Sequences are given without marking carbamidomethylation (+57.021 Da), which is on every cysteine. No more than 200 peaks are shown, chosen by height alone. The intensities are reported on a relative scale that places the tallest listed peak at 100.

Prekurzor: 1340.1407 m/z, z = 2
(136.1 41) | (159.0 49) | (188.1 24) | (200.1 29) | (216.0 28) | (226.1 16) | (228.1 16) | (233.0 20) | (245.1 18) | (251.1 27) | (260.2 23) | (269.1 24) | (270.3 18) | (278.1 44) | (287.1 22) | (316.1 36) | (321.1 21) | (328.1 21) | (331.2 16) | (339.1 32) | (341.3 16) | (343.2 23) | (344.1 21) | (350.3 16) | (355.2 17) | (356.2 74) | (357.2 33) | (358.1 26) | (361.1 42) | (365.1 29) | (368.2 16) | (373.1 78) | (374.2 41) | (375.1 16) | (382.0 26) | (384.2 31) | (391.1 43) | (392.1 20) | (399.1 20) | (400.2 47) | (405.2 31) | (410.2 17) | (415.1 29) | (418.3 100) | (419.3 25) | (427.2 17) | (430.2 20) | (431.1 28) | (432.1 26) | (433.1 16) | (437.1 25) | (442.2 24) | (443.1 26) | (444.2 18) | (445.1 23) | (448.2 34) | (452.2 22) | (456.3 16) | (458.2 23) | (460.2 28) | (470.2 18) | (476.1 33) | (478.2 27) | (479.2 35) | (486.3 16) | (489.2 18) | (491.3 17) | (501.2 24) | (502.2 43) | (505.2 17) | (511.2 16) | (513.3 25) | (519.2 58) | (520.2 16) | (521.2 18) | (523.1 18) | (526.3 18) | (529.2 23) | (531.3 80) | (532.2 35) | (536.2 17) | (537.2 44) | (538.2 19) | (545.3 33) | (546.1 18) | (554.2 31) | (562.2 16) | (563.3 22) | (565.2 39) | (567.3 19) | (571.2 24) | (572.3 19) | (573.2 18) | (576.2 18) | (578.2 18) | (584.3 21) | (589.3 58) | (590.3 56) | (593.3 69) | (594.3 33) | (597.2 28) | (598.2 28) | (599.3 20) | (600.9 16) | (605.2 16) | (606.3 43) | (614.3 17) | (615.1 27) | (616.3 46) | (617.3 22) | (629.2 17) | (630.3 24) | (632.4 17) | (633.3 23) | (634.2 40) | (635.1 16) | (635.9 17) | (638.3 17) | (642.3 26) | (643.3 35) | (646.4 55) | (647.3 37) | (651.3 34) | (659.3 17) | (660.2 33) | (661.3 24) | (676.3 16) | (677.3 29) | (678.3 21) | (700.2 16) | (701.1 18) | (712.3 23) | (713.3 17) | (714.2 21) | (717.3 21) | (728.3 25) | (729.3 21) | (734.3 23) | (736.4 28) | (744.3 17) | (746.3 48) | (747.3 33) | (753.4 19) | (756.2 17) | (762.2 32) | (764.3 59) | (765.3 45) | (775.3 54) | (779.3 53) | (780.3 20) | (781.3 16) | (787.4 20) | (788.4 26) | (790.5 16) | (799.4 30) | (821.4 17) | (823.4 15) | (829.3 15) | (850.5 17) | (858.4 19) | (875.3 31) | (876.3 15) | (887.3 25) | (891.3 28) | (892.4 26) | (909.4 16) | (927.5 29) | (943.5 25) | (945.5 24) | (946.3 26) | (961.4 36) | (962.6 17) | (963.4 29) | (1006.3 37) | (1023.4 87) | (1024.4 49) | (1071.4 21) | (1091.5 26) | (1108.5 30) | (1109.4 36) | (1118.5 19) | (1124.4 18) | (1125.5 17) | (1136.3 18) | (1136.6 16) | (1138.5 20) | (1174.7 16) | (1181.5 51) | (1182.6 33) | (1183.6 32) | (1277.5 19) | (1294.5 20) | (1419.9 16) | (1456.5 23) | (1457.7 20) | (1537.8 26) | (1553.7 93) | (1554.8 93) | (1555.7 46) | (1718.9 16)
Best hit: SAQSYNLQAYPFQGYWEDIGTIK
Assignment confidence: 99%
Runners-up: none found
Modified residues: none
Formula: C124H175N29O38
Calculated mass: 2678.2653 Da
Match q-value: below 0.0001
Precursor neutral mass: 2678.267 Da
Stretches of unproven order: S1-Q3, S4-Y5, P11-Q13, I22-K23
Peak labels:
mz,ion
260.2,y2
361.1,y3
418.3,y4
531.3,y5
646.4,y6
775.3,y7
961.4,y8
1124.4,y9
1181.5,y10
1553.7,y13
287.1,b3
537.2,b5
651.3,b6
764.3,b7
892.4,b8
963.4,b9
343.2,y3-H2O
513.3,y5-H2O
943.5,y8-H2O
269.1,b3-H2O
356.2,b4-H2O
519.2,b5-H2O
633.3,b6-H2O
634.2,b6-NH3
746.3,b7-H2O
875.3,b8-NH3
945.5,b9-H2O
946.3,b9-NH3
1108.5,b10-H2O
1109.4,b10-NH3
136.1,Y immonium
419.3,y4 iso1
532.2,y5 iso1
538.2,b5 iso1
635.1,b6-NH3 iso1
876.3,b8-NH3 iso1
962.6,y8 iso1
1182.6,y10 iso1
1554.8,y13 iso1

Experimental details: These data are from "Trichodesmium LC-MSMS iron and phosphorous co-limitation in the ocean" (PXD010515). The sample was taken from Trichodesmium erythraeum IMS101. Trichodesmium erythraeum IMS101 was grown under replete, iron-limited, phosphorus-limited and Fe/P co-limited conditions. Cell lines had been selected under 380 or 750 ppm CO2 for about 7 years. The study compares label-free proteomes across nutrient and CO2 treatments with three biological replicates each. The sample: strain: IMS101. Protease for the digest: trypsin. Acquired on Orbitrap Fusion. Expect fragment mass errors of up to 0.5 m/z.